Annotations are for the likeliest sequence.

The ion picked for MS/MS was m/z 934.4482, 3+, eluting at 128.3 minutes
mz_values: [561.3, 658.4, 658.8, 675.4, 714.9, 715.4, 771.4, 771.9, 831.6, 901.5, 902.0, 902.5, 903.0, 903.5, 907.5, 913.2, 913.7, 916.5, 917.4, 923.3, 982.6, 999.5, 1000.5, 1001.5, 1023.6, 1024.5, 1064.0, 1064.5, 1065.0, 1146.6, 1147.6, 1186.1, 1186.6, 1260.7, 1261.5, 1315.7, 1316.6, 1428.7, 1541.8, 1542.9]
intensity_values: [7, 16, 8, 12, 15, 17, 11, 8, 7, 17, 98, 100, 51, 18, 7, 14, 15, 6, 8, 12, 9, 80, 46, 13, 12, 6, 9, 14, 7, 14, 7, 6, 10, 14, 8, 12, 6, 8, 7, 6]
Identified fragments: 561.3 y4 | 658.4 y5-NH3 or b8(2+) | 675.4 y5 | 714.9 b9(2+) | 771.4 b10(2+) or y6-NH3 | 902.0 b12(2+) | 902.5 y7 | 982.6 y8-NH3 | 999.5 y8 | 1000.5 y8 M+1 | 1023.6 b6 | 1024.5 b6 M+1 | 1064.0 b15(2+) | 1146.6 y9 | 1147.6 y9 M+1 | 1186.6 b7 | 1260.7 y10 | 1261.5 y10 M+1 | 1315.7 b8 | 1316.6 b8 M+1 | 1428.7 b9 | 1541.8 b10 | 1542.9 b10 M+1
First choice: (itraq8)-EQQN(deam)AFYEILNM(ox)PNLNEEQR
Confidence in the match: 0.40
Could also be: (itraq8)-EQ(deam)QNAFYEILNM(ox)PNLNEEQR, probability 0.30; (itraq8)-EQQ(deam)NAFYEILNM(ox)PNLNEEQR, probability 0.25
Protein: Immunoglobulin G-binding protein A (spa, P38507) | Precursor neutral mass: 2800.323 Da

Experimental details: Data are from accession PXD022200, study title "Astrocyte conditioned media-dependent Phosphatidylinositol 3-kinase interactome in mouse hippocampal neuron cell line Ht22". organism=Mus musculus. Recorded for this sample: strain: Ht22; material: cells; extract: PI3K p85 immunoprecipitate; mixed channels: astrocyte conditioned media x3, cell-free media x3, blocking-peptide negative control. Cleaved with trypsin. MS instrument: Orbitrap Fusion | fragmentation: CID. MS2 resolution: low (0.5 m/z tolerance).